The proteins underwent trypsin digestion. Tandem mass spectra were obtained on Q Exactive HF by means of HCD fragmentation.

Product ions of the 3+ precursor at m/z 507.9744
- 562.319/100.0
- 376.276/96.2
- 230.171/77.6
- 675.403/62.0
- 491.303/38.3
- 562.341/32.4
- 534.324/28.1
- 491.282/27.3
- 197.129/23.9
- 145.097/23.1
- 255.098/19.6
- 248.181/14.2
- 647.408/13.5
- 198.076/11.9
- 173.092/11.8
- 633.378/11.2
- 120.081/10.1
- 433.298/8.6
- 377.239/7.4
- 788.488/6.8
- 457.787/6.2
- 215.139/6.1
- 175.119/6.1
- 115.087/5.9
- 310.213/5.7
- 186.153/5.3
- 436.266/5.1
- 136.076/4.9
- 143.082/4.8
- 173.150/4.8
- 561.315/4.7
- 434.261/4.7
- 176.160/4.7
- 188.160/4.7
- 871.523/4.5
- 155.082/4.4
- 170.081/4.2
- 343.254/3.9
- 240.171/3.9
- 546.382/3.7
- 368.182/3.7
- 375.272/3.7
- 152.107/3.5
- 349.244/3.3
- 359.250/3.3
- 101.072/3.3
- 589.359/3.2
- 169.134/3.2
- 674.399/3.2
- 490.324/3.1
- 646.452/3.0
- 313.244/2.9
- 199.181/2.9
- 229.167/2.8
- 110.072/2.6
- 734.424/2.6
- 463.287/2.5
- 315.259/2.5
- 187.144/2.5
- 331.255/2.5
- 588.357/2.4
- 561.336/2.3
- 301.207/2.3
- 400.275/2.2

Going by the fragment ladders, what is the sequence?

Precursor at m/z 507.9744 and 3+, hence neutral mass 1520.901 Da.

y ladder, read from the C-terminal end, beginning with water plus a proton (19.018):
y1 376.276: +357.258 = K(+229.16)
y2 491.303: +115.027 = D
y3 562.341: +71.038 = A
y4 633.378: +71.037 = A
y5 734.424: +101.046 = T
Delta (MH+ - last y): 787.48 = a gap (residues unknown)

The b series is read from the N-terminus and starts from a proton (1.007):
b1 377.239: +376.232 = F with the terminal +229.16
b2 434.261: +57.022 = G
b3 491.282: +57.021 = G
b4 562.319: +71.037 = A
b5 675.403: +113.084 = L/I
b6 788.488: +113.085 = L/I

The matching peptide is (+229.16)-FGGALLTAADK(+229.16); 1520.897 Da is its calculated mass. The masses do not tell L from I, so that choice is not read from the ladders.

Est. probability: 99%
Peak assignments:
int AA-CO 115.087
imm(F) 120.081
int AA 143.082
int TA-CO 145.097
int TA-H2O 155.082
int TA 173.092
int LT-CO 187.144
int LT-H2O 197.129
int LT 215.139
cleaved tag 230.171
a1 349.244
y1-NH3 359.250
y1 376.276
b1 377.239
b2 434.261
a3 463.287
b3 491.282
y2 491.303
a4 534.324
b4 562.319
y3 562.341
y4 633.378
a5 647.408
b5 675.403
y5 734.424
b6 788.488
b7-H2O 871.523